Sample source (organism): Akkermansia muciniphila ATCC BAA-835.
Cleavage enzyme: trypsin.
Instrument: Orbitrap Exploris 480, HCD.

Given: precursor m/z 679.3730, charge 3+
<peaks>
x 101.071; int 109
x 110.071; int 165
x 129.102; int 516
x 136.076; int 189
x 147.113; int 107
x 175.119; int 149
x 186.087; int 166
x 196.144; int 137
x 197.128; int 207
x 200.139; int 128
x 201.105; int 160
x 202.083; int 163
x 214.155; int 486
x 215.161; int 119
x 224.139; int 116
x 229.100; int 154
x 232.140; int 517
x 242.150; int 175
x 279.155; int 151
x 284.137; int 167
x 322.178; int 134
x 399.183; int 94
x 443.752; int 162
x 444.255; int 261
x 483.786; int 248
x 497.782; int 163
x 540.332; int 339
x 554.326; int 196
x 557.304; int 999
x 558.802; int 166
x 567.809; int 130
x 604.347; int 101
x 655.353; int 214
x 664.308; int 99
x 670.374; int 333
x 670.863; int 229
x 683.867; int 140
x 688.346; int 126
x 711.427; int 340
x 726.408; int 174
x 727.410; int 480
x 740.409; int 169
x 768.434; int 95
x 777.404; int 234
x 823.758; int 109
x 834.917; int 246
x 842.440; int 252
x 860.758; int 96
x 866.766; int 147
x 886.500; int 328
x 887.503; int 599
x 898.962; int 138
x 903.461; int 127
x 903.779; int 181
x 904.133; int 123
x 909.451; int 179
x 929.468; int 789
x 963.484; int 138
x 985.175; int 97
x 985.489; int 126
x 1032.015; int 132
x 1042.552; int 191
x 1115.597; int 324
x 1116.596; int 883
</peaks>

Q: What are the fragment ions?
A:
175.119	y1+ +R
232.140	y2+ +G
557.304	y5+ +PID
279.155	y5++
727.410	y7+ +GI
842.440	y8+ +D
929.468	y9+ +S
1042.552	y10+ +I
186.087	b2+ +GQ
711.427	b7+
497.782	b9++ +PW
554.326	b10++ +I
655.353	b12++ +SD
683.867	b13++ +G
740.409	b14++ +I
101.071	Q immonium

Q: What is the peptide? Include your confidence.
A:
1. GQALRGKPWISDGIPIDGR, very strong

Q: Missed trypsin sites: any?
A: 1 missed: after R5.

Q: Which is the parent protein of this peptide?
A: Prepilin-type N-terminal cleavage/methylation domain-containing protein (Amuc_0563, B2UPC3), residues 162 to 180.

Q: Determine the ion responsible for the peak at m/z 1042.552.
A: That peak, m/z 1042.552, is y10+: the last 10 residues (ISDGIPIDGR), charge 1+.